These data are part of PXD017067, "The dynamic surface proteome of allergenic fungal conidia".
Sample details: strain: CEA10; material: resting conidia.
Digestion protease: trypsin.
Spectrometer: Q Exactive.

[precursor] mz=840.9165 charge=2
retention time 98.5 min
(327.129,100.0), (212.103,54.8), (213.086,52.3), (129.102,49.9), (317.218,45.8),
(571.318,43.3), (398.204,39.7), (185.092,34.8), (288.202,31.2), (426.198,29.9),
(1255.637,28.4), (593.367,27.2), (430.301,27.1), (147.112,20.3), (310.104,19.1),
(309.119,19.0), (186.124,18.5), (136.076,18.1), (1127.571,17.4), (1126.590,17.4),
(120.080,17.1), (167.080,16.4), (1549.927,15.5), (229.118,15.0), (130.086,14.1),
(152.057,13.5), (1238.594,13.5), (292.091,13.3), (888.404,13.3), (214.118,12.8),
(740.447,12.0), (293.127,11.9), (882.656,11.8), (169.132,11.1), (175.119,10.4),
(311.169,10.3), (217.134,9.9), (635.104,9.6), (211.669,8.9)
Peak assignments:
147.11 → y1 +K
317.22 → y3 +GL
430.30 → y4 +I
593.37 → y5 +Y
1126.59 → y10
1255.64 → y11 +E
213.09 → b2 +DP
327.13 → b3 +N
426.20 → b4 +V
129.10 → y1-H2O
130.09 → y1-NH3
1238.59 → y11-NH3
309.12 → b3-H2O
310.10 → b3-NH3
185.09 → a2
398.20 → a4
186.12 → internal NV-CO
212.10 → internal PN
214.12 → internal NV
229.12 → internal VE
311.17 → internal PNV
120.08 → F immonium
136.08 → Y immonium
Suggested sequence: DPNVEGTNNFYIGLK
Chance of being right: 0.99
Chemical formula: C75H113N19O25 | Calculated monoisotopic mass: 1679.8155 Da | Matched intensity: 73% | Source protein: Exo-beta-1,3-glucanase, putative (AFUA_3G07520, Q4WWY2) | Position in protein: 207-221 | Measured neutral mass: 1679.818 Da